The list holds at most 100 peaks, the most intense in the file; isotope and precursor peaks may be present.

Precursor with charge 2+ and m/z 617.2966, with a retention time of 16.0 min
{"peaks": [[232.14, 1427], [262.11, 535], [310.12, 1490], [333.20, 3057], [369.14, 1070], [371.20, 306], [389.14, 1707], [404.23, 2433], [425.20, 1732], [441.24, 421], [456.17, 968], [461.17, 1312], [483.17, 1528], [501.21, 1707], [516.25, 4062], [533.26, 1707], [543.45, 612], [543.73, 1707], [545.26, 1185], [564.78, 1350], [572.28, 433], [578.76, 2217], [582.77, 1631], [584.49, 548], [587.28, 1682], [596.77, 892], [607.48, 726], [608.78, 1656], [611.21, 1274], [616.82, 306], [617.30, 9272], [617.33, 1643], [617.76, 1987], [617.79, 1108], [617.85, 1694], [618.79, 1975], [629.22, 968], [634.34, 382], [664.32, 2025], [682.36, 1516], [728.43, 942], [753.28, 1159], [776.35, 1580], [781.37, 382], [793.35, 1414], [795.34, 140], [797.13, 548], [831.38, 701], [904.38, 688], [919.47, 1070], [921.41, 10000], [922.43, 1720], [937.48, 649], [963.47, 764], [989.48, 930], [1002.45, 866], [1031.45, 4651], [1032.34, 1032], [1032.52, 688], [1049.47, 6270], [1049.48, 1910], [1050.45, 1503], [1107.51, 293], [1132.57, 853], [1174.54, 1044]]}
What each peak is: y8 (921.41) | y9 (1049.47) | y9-H2O (1031.45) | y5-NH3 (516.25) | y4 (404.23) | y6 (664.32) | y5 (533.26) | prec-NH3++ (608.78) | y2 (232.14) | y7 (793.35) | EMEA internal (461.17) | b9 (1002.45) | y8-NH3 (904.38) | b4 (441.24)
Rank 1: ALQQEMEATGR
Confidence: 99%
Modifications: none; Intensity explained: 37%; Cleavages seen: 7 of 10; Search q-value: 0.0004; Precursor neutral mass: 1232.579 Da

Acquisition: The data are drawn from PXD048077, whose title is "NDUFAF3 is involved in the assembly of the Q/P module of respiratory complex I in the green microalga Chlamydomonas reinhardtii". Taxon: Chlamydomonas reinhardtii. Sample details: material: purified mitochondria; extract: immunoprecipitation eluate. Proteolysis: trypsin. The instrument used was Q Exactive.